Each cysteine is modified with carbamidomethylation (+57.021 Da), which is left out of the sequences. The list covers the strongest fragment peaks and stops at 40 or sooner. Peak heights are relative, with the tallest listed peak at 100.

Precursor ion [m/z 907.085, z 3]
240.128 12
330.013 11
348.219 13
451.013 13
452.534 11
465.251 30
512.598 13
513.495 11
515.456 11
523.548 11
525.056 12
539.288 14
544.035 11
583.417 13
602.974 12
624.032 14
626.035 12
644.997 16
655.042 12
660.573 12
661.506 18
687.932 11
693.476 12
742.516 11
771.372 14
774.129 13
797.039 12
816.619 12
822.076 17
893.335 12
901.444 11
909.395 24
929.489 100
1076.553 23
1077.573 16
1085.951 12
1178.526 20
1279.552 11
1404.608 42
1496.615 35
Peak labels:
929.489  y8
465.251  y8++
1076.553  y9
771.372  y13++
1178.526  b12
1279.552  b13
1496.615  b15
Candidates:
#1 ATIGNM[Oxidation]GPEYGATCGFFPVDQETLK | 0.60
Observed mass: 2718.233 Da

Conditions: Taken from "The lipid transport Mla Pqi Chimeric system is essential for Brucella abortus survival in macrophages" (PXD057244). Sample source (organism): Brucella abortus. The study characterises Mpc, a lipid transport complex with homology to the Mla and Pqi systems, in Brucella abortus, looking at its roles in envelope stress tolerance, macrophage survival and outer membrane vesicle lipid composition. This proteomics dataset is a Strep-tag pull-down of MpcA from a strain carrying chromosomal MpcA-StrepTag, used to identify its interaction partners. Sample conditions: material: cell lysate; extract: Strep-tag affinity pull-down of MpcA (MagStrep XT beads). Peptides were produced with trypsin as the protease. The measurements were made on timsTOF Pro.